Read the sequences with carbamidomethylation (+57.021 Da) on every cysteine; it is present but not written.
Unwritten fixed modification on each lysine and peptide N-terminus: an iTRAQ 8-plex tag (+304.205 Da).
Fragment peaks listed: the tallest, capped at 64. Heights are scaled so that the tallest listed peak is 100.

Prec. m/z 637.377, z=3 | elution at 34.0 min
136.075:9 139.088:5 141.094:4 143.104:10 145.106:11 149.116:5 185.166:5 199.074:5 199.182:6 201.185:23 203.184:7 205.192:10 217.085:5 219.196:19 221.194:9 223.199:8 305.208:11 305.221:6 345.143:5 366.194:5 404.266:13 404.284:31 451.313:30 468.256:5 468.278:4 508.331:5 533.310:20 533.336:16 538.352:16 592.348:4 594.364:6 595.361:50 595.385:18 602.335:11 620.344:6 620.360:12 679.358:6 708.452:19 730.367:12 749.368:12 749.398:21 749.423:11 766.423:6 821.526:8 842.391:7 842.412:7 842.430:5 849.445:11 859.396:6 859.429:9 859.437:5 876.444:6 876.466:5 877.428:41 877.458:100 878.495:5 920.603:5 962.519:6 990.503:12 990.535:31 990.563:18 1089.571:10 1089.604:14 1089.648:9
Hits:
1. VESEQIVLIGSK: 0.99
Chemical formula: C71[13C]14H148N20[15N]2O26; Bond coverage: 10 of 11; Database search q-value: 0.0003; Source protein: Tyrosine-protein kinase (SYK, A0ABI7WW40); Protein positions: 176-187; Taxon: Felis catus; Measured neutral mass: 1909.109 Da; Residues the ladder does not order: E2-S3
Peaks accounted for: y1 (451.313), y2 (538.352), y3 (595.361), y4 (708.452), y5 (821.526), y6 (920.603), b1 (404.284), b3 (620.360), b4 (749.398), b5 (877.458), b6 (990.535), b7 (1089.604), b3-H2O (602.335), b5-H2O (859.437), whole tag (305.208)

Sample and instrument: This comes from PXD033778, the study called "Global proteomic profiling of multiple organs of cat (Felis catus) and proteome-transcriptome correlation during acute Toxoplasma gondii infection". Source organism: Felis catus. Enzyme used for proteolysis: trypsin. Instrument used: TripleTOF 5600.